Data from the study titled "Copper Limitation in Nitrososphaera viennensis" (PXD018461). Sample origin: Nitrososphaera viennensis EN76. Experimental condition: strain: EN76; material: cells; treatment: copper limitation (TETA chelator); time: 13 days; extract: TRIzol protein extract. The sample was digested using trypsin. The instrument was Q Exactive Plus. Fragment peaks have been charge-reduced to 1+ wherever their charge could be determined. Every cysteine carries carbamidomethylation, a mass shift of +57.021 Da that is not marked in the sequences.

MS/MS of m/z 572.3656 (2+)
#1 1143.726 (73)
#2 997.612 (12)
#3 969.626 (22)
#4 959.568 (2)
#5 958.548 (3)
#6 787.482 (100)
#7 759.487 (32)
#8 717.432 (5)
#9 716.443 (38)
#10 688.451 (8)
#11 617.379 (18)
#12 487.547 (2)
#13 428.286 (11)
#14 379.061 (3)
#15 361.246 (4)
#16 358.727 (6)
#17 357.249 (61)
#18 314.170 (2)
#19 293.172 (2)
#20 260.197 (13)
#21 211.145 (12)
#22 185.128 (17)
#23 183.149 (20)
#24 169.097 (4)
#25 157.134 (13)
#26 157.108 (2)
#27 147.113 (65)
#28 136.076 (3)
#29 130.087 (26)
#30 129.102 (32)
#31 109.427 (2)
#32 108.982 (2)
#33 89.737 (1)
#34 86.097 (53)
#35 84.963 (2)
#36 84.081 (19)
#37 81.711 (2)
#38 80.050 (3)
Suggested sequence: RFTLVVAPLK
Chance of being right: 0.99
Competing matches: none
Formula: C55H94N14O12; Precursor mass error: -0.8 ppm; Share of listed intensity explained: 90%; Source protein: Putative cyclase (NVIE_029140, A0A060HUU0); Residues the ladder does not order: R1-V5
Explained peaks:
Imm-K-NH3	84.081
Imm-L/I	86.097
y1-H2O	129.102
y1-NH3	130.087
y1	147.113
AP internal	169.097
PL-CO internal	183.149
PL internal	211.145
y2	260.197
y3	357.249
b6++	358.727
y4	428.286
b5	617.379
a6	688.451
b6	716.443
a7	759.487
b7	787.482
a9	969.626
b9	997.612
precursor	1143.726